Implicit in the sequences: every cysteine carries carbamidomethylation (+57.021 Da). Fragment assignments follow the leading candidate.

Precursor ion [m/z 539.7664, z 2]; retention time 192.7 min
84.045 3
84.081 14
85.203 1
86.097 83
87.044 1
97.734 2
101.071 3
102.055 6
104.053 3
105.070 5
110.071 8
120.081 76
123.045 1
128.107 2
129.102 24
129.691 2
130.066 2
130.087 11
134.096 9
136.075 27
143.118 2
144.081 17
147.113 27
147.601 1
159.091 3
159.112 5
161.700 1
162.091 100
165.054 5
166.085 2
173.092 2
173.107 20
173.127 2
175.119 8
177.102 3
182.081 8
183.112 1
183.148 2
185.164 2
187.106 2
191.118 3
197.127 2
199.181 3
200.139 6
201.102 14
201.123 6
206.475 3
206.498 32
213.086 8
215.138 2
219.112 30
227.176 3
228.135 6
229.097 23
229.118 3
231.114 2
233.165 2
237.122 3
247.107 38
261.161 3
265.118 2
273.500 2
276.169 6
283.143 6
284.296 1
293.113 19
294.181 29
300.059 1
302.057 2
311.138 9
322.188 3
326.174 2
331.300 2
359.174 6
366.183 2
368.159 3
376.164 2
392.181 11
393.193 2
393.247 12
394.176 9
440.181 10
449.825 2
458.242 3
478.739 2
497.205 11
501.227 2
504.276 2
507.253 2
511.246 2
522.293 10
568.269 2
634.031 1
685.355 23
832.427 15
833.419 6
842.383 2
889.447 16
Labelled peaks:
  162.091 a1
  120.081 imm F
  247.107 b2
  219.112 a2
  294.181 y2
  136.075 imm Y
  147.113 y1
  129.102 y1-18
  229.097 b2-18
  685.355 y5
  293.113 int. YE
  889.447 y7
  832.427 y6
  84.081 imm K-17
  393.247 y3
  130.087 y1-17
  497.205 int. GFYE
  392.181 int. YEV
  440.181 int. FYE
  522.293 y4
  394.176 b3
  311.138 int. FY
  102.055 imm E
  276.169 y2-18
  283.143 int. FY-28
  201.123 int. EV-28
  84.045 imm E-18
  229.118 int. EV
  368.159 int. GFY
  366.183 a3
  376.164 b3-18
  504.276 y4-18
  265.118 int. YE-28
Possible sequences:
1. (ac)-FGFYEVFK (99%)
PTMs: acetylation on the N-terminus; Calculated mass: 1077.5171 Da; Precursor mass error: +1.0 ppm; Share of listed intensity explained: 63%; Protein match: Solute carrier family 25 member 3 (SLC25A3, Q00325); Neutral mass: 1077.518 Da; Order taken from the database: none

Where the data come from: The sample derives from Homo sapiens. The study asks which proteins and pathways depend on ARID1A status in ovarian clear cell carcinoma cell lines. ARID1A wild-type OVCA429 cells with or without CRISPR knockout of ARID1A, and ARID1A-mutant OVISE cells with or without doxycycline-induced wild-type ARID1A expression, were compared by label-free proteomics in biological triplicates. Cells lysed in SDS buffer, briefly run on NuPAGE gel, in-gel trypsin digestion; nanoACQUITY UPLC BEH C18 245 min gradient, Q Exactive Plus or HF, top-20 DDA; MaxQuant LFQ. Sample details: strain: OVISE; material: cultured cells; genotype: ARID1A mutant with tet-inducible wild-type ARID1A; treatment: doxycycline (ARID1A induction); dose: 1 µg/ml; time: 96 h; medium: RPMI 1640 with 10% fetal calf serum. Protease used: trypsin. Fragmentation method: HCD.